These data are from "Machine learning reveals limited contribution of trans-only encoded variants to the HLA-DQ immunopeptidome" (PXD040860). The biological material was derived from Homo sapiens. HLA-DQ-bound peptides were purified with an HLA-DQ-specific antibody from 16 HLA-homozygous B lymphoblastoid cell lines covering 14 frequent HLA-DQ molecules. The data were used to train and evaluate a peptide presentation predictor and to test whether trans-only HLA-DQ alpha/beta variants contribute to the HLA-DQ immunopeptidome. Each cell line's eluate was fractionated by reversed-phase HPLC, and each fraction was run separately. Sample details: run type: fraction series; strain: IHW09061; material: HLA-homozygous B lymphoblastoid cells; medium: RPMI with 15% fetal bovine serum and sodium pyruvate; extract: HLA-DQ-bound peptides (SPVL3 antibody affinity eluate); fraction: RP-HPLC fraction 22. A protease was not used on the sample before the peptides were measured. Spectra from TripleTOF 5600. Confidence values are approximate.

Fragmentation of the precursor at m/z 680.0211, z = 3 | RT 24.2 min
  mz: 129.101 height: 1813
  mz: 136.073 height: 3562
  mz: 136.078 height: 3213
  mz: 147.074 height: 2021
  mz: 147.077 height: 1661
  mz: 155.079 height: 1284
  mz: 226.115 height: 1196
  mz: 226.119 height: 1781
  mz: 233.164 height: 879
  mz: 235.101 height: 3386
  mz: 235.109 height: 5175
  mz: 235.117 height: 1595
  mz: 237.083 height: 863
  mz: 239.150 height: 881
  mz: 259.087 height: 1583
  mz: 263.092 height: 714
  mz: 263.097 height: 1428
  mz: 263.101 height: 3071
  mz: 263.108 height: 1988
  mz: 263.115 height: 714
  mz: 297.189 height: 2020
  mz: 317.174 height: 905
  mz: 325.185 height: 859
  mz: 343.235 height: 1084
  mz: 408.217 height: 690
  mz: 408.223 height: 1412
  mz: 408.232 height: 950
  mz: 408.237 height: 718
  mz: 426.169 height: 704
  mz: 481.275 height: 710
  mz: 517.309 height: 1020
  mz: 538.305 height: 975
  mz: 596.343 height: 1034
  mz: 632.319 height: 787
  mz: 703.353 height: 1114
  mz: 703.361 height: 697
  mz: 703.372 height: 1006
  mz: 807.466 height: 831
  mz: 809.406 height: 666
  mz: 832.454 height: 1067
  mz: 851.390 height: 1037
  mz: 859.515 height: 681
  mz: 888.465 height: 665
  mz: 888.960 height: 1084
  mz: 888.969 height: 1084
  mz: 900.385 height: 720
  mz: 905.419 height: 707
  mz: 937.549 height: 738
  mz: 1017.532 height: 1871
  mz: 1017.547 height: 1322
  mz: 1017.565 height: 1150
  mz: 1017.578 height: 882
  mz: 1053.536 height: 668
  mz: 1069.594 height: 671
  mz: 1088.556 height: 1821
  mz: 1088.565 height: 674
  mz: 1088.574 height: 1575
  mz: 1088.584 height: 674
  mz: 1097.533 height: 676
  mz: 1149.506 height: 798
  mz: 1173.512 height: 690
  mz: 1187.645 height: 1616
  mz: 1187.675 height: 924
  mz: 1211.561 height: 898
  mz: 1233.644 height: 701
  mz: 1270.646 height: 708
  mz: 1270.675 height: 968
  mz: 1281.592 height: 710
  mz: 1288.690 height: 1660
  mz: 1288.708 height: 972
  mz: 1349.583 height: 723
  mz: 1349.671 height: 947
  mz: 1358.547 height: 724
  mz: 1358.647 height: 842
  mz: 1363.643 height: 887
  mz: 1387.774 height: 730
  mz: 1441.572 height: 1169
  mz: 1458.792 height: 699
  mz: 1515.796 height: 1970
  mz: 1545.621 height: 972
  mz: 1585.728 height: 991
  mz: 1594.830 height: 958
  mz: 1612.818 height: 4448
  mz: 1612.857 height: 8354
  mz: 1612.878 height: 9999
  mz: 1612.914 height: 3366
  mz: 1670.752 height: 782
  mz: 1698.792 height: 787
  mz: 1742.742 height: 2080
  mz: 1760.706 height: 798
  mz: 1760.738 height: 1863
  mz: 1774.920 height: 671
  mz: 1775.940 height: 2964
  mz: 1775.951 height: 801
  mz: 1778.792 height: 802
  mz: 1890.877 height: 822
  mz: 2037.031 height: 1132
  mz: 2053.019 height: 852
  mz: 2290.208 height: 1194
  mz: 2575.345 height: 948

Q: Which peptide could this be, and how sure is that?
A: DFYPGAVTVAWKADSSPVK, 99%

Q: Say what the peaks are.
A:
129.101  y1-H2O
136.078  Imm-Y
226.119  internal-PGA
235.109  a2
263.101  b2
325.185  internal-PGAV
343.235  y3
426.169  b3
517.309  y5
632.319  y6
703.361  y7
851.390  b8
888.465  y17(2+)
888.960  y17(2+) iso1
888.969  y17(2+) iso1
1017.532  y9
1088.574  y10
1187.645  y11
1270.675  y12-H2O
1288.690  y12
1387.774  y13
1458.792  y14
1515.796  y15
1594.830  y16-H2O
1612.878  y16
1775.940  y17